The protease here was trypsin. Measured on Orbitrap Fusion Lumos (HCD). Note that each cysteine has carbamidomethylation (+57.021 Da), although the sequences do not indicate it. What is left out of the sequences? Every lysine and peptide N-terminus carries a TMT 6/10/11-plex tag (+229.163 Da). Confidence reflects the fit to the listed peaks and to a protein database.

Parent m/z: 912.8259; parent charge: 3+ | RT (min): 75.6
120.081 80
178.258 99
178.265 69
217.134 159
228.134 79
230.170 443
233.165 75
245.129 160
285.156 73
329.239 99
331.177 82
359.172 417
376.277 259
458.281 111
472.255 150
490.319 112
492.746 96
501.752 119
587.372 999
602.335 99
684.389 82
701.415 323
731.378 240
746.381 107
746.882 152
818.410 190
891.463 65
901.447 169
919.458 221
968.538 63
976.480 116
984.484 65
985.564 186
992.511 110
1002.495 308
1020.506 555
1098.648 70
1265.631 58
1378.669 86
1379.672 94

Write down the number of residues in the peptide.
Length: 21 residues.

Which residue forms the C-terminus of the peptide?
Lysine, written K.

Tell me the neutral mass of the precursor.
2735.456 Da, the result of (m/z minus 1.00728) times 3.

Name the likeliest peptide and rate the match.
VEGSESTTPFNLFIGNLNPNK, probability 99%

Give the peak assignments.
immonium F: 120.081
int(PF-28): 217.134
int(NL): 228.134
cleaved tag: 230.170
int(PF): 245.129
int(IGN): 285.156
b1: 329.239
int(PFN): 359.172
y1: 376.277
b2: 458.281
int(PFNL): 472.255
y2: 490.319
y3: 587.372
b4: 602.335
y4-17: 684.389
y4: 701.415
b5: 731.378
b6: 818.410
a7: 891.463
b7-18: 901.447
b7: 919.458
y7-17: 968.538
y7: 985.564
a8: 992.511
b8-18: 1002.495
b8: 1020.506
y8: 1098.648
b11: 1378.669
b11 M+1: 1379.672

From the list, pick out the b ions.
b1, b2, b4, b5, b6, b7, b8 and b11.

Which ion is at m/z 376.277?
m/z 376.277 is assigned as y1, that is, the last residue (K), charge 1+.

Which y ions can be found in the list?
y1, y2, y3, y4, y7 and y8.

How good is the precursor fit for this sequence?
The computed m/z is 912.8251; the error is therefore +0.8 ppm.